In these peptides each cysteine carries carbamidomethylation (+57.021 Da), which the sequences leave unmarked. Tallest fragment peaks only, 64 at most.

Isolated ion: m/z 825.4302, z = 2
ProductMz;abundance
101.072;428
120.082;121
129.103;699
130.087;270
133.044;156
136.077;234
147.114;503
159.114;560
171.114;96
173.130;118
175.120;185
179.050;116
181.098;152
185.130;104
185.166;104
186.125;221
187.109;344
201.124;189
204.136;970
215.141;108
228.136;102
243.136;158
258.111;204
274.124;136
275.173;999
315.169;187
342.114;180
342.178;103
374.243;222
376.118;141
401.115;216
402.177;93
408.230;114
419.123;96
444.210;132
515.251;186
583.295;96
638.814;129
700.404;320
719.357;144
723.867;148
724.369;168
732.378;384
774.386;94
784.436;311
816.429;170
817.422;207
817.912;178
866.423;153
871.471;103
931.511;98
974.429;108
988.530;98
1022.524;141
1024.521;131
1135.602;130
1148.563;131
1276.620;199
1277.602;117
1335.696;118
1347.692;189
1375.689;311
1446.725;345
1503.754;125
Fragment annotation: y1 147.114, y2 204.136, y3 275.173, y4 374.243, y7 719.357, y8 866.423, y9 1022.524, y10 1135.602, y12 1335.696, y13 2+ 732.378, b2 187.109, b3 315.169, b4 444.210, b5 515.251, b7 784.436, b8 931.511, b9 988.530, b10 1148.563, b11 1276.620, b11 2+ 638.814, b12 1375.689, b13 1446.725, b13 2+ 723.867, b14 1503.754, y1-H2O 129.103, y1-NH3 130.087, y2-H2O 186.125, a2 159.114, a12 1347.692, p-H2O 2+ 816.429, int. VA 171.114, int. AL 185.130, int. VQ 228.136, int. QE 258.111, imm. Q 101.072, imm. F 120.082, imm. C(cam) 133.044, b13 2+ isotope 724.369
Best hit: SVQEALRFGCQVAGK - almost certain
Theoretical neutral mass: 1648.8355 Da
Bond coverage: 13 of 14
Source protein: Ketohexokinase (KHK, P50053)
Protein positions: 273-287
Observed mass: 1648.846 Da

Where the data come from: Sample species: Homo sapiens. The sample: method: Q Exactive, LC-MS/MS. Digest: trypsin. Which fragmentation method? HCD.